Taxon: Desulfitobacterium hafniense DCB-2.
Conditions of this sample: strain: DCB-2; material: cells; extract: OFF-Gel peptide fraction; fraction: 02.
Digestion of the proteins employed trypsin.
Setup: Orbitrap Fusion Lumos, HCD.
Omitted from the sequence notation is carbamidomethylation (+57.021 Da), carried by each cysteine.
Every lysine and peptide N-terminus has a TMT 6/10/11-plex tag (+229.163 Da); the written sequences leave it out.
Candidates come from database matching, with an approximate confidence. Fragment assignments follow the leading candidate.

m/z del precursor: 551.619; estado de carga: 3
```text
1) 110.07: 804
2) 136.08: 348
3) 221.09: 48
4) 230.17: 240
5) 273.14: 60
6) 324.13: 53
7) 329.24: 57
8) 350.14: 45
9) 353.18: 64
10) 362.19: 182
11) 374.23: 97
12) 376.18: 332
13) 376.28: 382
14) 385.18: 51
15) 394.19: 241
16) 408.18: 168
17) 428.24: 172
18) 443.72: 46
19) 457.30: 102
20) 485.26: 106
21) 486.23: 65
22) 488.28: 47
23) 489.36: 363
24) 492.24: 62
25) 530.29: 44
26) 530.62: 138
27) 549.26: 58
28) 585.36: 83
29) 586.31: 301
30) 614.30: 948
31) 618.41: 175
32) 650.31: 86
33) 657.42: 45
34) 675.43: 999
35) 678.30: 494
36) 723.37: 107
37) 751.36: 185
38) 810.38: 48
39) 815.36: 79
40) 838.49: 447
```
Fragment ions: 376.28 is y1 +K, 489.36 is y2 +L, 618.41 is y3 +E, 675.43 is y4 +G, 838.49 is y5 +Y, 488.28 is y6 2+ +H, 492.24 is b2 +M(ox)D, 549.26 is b3 +G, 678.30 is b4 +E, 815.36 is b5 +H, 408.18 is b5 2+, 657.42 is y4-H2O, 428.24 is b2-CH4SO, 485.26 is b3-CH4SO, 614.30 is b4-CH4SO, 751.36 is b5-CH4SO, 650.31 is a4, 530.29 is prec-CH4SO 3+, 221.09 is YG internal, 324.13 is GEH internal, 350.14 is YGE internal, 110.07 is imm. H, 136.08 is imm. Y, 230.17 is cleaved tag
Top hit: M(ox)DGEHYGELK
Confidence in the match: 99%
Also possible: none
Chemical formula: C66[13C]8H115N15[15N]2O23S; Share of listed intensity explained: 76%; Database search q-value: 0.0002; From protein: UPF0182 protein Dhaf_2777 (Dhaf_2777, B8FX82); Residues: 744-753; Organism: Desulfitobacterium hafniense